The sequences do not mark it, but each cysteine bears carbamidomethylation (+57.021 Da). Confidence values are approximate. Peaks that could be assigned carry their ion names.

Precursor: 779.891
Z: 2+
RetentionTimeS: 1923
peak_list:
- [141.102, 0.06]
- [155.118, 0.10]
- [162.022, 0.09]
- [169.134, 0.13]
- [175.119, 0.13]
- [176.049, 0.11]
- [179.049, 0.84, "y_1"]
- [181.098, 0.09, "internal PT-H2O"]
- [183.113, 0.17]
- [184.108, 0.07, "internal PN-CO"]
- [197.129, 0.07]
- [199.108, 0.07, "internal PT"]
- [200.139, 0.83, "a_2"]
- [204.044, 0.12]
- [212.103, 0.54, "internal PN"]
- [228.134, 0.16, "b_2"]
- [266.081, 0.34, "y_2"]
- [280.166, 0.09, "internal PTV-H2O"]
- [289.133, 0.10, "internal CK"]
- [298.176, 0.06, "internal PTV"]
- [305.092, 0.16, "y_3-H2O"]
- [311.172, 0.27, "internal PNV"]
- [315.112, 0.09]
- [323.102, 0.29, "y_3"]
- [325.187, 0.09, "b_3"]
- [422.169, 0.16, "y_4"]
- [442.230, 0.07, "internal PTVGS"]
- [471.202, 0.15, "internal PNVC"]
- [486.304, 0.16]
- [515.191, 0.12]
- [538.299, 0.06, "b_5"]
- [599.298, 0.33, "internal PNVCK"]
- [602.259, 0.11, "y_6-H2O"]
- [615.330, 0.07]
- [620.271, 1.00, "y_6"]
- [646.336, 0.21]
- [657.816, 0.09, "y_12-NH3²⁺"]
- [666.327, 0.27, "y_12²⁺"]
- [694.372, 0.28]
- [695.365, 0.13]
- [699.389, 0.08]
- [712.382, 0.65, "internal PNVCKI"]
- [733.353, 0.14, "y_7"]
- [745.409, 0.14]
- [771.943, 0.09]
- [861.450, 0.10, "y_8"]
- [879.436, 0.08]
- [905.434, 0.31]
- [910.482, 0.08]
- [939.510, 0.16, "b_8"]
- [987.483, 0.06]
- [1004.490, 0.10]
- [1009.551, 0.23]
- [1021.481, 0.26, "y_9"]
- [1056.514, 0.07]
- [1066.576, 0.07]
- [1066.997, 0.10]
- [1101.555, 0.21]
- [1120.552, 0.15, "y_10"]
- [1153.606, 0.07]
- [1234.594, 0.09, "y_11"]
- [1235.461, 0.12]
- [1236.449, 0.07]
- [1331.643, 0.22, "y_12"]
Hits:
1. NLPNVCKIPTVGSC (confident, 99%)
Modifications: only the fixed ones
Intensity explained: 67%
Cleavages seen: 11 of 13
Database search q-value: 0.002
Species: Arabidopsis thaliana
Specificity: one end was not made by the enzyme

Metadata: Material from Arabidopsis thaliana was analysed. The protease used was trypsin. MS/MS on Q Exactive HF, fragmentation by HCD.